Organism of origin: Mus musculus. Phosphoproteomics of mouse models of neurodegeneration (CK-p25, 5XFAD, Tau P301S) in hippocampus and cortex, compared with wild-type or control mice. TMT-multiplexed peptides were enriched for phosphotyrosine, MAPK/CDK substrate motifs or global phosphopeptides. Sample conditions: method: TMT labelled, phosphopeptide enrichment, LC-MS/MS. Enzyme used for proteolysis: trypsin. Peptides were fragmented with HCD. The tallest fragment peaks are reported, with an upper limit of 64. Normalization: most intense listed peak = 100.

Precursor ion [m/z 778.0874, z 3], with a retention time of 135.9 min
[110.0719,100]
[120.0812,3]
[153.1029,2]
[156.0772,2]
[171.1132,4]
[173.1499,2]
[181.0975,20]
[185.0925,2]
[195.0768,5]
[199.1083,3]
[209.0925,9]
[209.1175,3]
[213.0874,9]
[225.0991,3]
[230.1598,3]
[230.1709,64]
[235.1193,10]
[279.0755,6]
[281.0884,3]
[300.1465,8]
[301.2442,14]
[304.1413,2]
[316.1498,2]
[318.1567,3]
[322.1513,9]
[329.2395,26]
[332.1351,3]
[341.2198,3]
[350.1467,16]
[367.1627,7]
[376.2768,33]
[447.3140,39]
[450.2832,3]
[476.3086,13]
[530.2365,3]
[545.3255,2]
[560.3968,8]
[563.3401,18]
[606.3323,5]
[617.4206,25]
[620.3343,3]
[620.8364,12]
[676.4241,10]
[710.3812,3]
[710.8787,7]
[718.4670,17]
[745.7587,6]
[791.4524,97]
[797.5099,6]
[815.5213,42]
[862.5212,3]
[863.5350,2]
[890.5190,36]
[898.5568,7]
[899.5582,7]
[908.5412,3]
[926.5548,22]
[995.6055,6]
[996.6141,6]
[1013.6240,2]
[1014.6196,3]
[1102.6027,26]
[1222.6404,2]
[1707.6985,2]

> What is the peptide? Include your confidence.
[TMT6plex]-VFSLDVPDHPT[Phospho]PTGLAK[TMT6plex] [confident, 99%]

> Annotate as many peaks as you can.
110.0719 -> imm(H); 791.4524 -> b5; 230.1709 -> intact tag; 815.5213 -> y6; 447.3140 -> y2; 890.5190 -> b6; 376.2768 -> y1; 329.2395 -> b1; 1102.6027 -> b8; 617.4206 -> y4; 181.0975 -> int PT-H2O; 563.3401 -> b3; 718.4670 -> y5; 350.1467 -> int PDH; 301.2442 -> a1; 476.3086 -> b2; 676.4241 -> b4; 235.1193 -> int HP; 213.0874 -> int PD; 560.3968 -> y3; 899.5582 -> y7-H3PO4 isotope; 898.5568 -> y7-H3PO4; 996.6141 -> y8-H3PO4 isotope; 995.6055 -> y8-H3PO4; 279.0755 -> int PT[Phospho]; 797.5099 -> y6-H2O; 171.1132 -> int GL; 620.3343 -> b9++; 862.5212 -> a6; 710.3812 -> b11-H3PO4++; 199.1083 -> int PT; 120.0812 -> imm(F); 185.0925 -> int PD-CO; 316.1498 -> int SLD; 545.3255 -> b3-H2O